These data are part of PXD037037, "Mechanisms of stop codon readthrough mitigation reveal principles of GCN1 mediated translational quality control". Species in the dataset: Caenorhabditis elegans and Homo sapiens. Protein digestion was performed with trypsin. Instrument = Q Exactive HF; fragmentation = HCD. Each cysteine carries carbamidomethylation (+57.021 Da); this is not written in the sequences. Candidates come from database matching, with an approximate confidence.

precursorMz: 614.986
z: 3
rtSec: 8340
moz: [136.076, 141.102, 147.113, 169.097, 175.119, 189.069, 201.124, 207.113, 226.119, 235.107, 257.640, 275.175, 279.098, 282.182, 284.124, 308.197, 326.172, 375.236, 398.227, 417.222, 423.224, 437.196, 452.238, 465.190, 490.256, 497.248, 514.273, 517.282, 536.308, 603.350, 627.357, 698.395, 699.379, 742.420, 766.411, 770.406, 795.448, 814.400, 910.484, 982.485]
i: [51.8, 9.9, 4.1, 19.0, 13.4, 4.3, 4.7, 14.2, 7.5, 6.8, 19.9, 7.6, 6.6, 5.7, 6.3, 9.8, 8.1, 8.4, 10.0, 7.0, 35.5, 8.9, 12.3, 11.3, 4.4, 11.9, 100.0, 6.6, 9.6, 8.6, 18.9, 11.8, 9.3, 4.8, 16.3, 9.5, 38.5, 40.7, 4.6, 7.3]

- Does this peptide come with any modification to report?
  None.

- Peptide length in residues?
  The peptide has 16 residues.

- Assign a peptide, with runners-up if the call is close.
  YAPPLDLYDPALPQNR
Assignment confidence: 0.99
Alternatives: none in contention

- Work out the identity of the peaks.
  175.12 y1, 417.22 y3, 514.27 y4, 257.64 y4(2+), 627.36 y5, 698.40 y6, 795.45 y7, 398.23 y7(2+), 235.11 b2, 770.41 b7, 497.25 y4-NH3, 207.11 a2, 141.10 internal-AP-CO, 169.10 internal-AP, 226.12 internal-PQ, 279.10 internal-YD, 282.18 internal-PAL, 284.12 internal-DPA, 308.20 internal-PPL, 326.17 internal-PLD, 423.22 internal-PPLD, 536.31 internal-PPLDL, 136.08 Imm-Y

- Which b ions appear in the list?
  b2 and b7.

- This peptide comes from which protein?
  Sensory neuron membrane protein 2 (scav-3, Q9XTT3, Caenorhabditis elegans), residues 324 to 339.